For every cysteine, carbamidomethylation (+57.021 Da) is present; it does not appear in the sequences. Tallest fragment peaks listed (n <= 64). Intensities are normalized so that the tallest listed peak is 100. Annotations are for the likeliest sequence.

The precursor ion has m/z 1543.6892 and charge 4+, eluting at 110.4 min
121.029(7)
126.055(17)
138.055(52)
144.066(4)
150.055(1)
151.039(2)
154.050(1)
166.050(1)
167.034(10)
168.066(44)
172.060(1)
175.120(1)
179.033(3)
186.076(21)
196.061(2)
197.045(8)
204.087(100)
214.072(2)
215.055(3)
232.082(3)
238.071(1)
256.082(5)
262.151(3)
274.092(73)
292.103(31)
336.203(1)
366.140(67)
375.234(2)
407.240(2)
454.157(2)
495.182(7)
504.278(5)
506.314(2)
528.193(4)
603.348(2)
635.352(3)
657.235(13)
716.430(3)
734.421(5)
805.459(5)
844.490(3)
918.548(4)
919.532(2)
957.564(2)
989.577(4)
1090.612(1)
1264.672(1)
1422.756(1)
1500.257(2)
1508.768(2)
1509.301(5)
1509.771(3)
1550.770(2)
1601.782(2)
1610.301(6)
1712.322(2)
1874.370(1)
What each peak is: none made
Best candidate: none found

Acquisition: Enzyme used for proteolysis: trypsin. Source instrument: Q Exactive.